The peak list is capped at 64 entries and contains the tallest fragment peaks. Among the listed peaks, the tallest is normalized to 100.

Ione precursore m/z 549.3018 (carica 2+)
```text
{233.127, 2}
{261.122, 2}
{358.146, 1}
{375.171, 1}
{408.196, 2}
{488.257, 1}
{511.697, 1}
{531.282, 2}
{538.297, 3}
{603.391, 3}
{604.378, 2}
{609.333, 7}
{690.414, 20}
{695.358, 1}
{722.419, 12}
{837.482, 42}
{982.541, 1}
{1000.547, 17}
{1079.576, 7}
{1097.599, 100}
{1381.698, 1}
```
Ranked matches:
  PYFSK[hydroxyisobutyryl]TIR: 0.90
Mods: hydroxyisobutyrylation on K5
Chemical formula: C52H80N12O14
Calculated monoisotopic mass: 1096.5917 Da
Matched intensity: 83%
Cleavages seen: 4 of 7
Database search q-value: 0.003
Precursor neutral mass: 1096.589 Da
Fragment annotation: 233.127 a(2), 261.122 b(2), 408.196 b(3), 603.391 y(4), 690.414 y(5), 837.482 y(6), 982.541 y(7)-H2O, 1000.547 y(7), 1097.599 precursor

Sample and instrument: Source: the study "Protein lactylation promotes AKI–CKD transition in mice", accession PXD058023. This sample is of Mus musculus origin. Recorded for this sample: material: kidney. The proteins were cleaved with trypsin. MS/MS acquired on timsTOF Pro. The peak lists were processed by MaxQuant, which moves fragments of known charge to their 1+ m/z.